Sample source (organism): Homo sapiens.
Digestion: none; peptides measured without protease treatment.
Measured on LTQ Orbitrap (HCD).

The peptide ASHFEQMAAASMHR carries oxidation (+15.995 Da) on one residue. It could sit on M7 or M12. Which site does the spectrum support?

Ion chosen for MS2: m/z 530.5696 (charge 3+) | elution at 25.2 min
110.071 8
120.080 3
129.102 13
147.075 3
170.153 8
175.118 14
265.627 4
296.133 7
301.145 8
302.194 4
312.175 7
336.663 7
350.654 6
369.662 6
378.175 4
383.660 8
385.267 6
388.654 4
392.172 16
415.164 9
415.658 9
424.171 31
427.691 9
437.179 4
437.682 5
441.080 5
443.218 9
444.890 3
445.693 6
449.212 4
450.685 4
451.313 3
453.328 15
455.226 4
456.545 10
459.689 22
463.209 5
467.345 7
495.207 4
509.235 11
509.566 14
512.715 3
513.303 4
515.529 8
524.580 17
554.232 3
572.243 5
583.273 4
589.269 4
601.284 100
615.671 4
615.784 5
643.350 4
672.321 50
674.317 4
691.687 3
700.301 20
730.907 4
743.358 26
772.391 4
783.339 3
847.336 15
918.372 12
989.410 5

With the modification on M7 there is a fit to b7 2+ at 424.171, y5 at 601.284 and y6 at 672.321; with it on M12 there is not. The site is M7: ASHFEQM(ox)AAASMHR.

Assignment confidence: 99%
Labelled peaks:
* 110.071 = Imm-H
* 120.080 = Imm-F
* 175.118 = y1
* 265.627 = y4 2+
* 296.133 = b3
* 301.145 = y5 2+
* 312.175 = y2
* 336.663 = y6 2+
* 350.654 = b6 2+
* 415.164 = b7-H2O 2+
* 415.658 = b7-NH3 2+
* 424.171 = b7 2+
* 450.685 = b8-H2O 2+
* 459.689 = b8 2+
* 495.207 = b9 2+
* 509.235 = prec-CH4SO 3+
* 509.566 = prec-CH4SO 3+ isotope
* 554.232 = b5-H2O
* 572.243 = b5
* 583.273 = y5-H2O
* 601.284 = y5
* 672.321 = y6
* 700.301 = b6
* 743.358 = y7
* 783.339 = b7-CH4SO
* 847.336 = b7
* 918.372 = b8
* 989.410 = b9